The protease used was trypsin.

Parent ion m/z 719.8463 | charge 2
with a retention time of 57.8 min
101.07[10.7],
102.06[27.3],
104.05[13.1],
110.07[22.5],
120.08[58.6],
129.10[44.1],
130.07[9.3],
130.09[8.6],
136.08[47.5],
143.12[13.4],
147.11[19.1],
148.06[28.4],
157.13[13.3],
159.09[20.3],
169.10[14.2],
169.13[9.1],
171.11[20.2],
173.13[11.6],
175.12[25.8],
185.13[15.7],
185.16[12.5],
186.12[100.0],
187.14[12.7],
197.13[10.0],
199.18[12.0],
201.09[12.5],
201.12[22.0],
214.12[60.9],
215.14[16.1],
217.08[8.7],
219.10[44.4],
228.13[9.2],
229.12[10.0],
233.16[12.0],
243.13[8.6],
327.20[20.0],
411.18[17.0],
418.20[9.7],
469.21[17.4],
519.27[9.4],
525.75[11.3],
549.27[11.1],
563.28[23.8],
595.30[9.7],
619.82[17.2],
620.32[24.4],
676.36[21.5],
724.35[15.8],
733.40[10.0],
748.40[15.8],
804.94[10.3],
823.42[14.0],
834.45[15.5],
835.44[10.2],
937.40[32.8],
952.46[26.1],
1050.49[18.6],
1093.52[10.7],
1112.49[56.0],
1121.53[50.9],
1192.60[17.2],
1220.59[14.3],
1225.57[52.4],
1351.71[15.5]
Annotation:
m/z 148.06: y1 +E
m/z 219.10: y2 +A
m/z 724.35: y7
m/z 823.42: y8 +V
m/z 952.46: y9 +E
m/z 1112.49: y10 +C[+57.0215]
m/z 1225.57: y11 +L
m/z 214.12: b2 +NV
m/z 327.20: b3 +L
m/z 937.40: b8
m/z 1050.49: b9 +I
m/z 1121.53: b10 +A
m/z 1220.59: b11 +V
m/z 201.09: y2-H2O
m/z 186.12: a2
m/z 1192.60: a11
m/z 143.12: int(AV-CO)
m/z 157.13: int(AI-CO)
m/z 171.11: int(AV)
m/z 185.13: int(AI)
m/z 201.12: int(EV-CO)
m/z 229.12: int(EV)
m/z 102.06: imm E
ID: NVLC[+57.0215]EVEAIAVAE with a sodium ion in place of a proton (+21.982 Da); the site is not settled, probability 90%
Neutral mass: 1437.678 Da